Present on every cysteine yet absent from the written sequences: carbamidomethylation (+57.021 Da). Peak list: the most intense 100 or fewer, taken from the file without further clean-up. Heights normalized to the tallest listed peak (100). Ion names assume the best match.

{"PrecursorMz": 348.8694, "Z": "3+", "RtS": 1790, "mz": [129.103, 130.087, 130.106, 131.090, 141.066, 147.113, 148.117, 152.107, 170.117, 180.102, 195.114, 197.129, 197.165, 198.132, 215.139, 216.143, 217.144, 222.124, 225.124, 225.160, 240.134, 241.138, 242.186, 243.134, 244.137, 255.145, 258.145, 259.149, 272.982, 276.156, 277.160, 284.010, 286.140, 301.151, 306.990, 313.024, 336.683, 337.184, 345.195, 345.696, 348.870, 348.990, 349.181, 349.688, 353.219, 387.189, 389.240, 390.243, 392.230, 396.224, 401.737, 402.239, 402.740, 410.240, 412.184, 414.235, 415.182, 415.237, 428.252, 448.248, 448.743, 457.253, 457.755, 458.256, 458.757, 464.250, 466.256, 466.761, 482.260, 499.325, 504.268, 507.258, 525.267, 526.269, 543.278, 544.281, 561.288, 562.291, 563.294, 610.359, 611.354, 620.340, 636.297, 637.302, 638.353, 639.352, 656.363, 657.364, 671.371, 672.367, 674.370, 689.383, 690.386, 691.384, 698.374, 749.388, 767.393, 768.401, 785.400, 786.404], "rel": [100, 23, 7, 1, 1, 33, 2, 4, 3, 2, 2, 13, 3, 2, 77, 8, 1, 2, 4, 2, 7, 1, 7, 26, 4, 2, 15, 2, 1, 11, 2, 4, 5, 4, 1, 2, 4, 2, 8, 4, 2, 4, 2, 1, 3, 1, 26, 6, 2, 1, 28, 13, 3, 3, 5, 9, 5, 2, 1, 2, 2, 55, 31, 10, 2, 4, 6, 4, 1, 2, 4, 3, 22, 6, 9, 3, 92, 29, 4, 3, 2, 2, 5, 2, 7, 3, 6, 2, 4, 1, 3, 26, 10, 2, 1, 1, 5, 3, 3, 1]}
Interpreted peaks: 147.113 y1, 276.156 y2, 389.240 y3, 504.268 y4, 561.288 y5, 689.383 y6, 345.195 y6²⁺, 401.737 y7²⁺, 466.256 y8²⁺, 243.134 b2, 656.363 b6, 129.103 y1-H2O, 130.087 y1-NH3, 258.145 y2-H2O, 543.278 y5-H2O, 671.371 y6-H2O, 336.683 y6-NH3²⁺, 457.253 y8-H2O²⁺, 225.124 b2-H2O, 638.353 b6-H2O, 215.139 a2, 348.870 parent³⁺, 242.186 int. LK, 286.140 int. GDI, 301.151 int. KGD, 414.235 int. LKGD, 415.182 int. GDIE, 428.252 int. ELKG, 130.106 y1-H2O 13C, 131.090 y1-NH3 13C, 148.117 y1 13C, 216.143 a2 13C, 217.144 a2 13C2, 244.137 b2 13C, 259.149 y2-H2O 13C, 277.160 y2 13C, 337.184 y6-NH3²⁺ 13C, 345.696 y6²⁺ 13C, 390.243 y3 13C, 402.239 y7²⁺ 13C, 402.740 y7²⁺ 13C2, 415.237 int. LKGD 13C, 457.755 y8-H2O²⁺ 13C, 458.256 y8-H2O²⁺ 13C2, 458.757 y8-H2O²⁺ 13C3, 466.761 y8²⁺ 13C, 544.281 y5-H2O 13C, 562.291 y5 13C, 563.294 y5 13C2, 639.352 b6-H2O 13C, 657.364 b6 13C, 690.386 y6 13C, 691.384 y6 13C2
Matches:
1) LELKGDIEK, 99%
Molecular formula: C46H81N11O16
Precursor error: +0.1 ppm
From protein: Annexin A1 (ANXA1, P04083)
Neutral mass: 1043.586 Da
Order not shown by the fragments: none

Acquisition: Sample: Homo sapiens. MS/MS fragmentation: HCD.